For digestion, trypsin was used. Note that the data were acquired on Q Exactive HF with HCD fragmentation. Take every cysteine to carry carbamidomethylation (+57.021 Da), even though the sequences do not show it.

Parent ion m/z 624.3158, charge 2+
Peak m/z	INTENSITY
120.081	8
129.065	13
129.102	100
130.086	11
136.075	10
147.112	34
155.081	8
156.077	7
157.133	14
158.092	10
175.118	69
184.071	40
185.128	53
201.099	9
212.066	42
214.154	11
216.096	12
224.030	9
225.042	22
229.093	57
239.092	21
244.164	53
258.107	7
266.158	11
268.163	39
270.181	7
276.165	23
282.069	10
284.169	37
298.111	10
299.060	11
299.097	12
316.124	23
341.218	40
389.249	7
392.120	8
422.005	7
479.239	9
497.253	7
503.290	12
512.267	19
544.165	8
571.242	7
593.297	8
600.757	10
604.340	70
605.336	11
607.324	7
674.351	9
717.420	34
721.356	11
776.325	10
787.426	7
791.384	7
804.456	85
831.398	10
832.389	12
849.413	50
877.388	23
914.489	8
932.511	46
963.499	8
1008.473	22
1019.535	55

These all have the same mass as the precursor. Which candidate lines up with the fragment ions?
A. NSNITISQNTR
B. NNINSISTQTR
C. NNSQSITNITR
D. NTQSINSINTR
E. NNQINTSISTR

C. b and y ions matched in the spectrum: 4 for A, 4 for B, 11 for C, 4 for D and 4 for E.

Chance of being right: 0.99
Annotation: 804.456 = y7, 604.340 = y5, 175.118 = y1, 229.093 = b2, 1019.535 = y9, 932.511 = y8, 212.066 = b2-NH3, 717.420 = y6, 316.124 = b3, 276.165 = y2, 299.097 = b3-NH3, 503.290 = y4, 216.096 = internal-SQ, 158.092 = y1-NH3, 298.111 = b3-H2O, 201.099 = a2, 914.489 = y8-H2O, 787.426 = y7-NH3, 389.249 = y3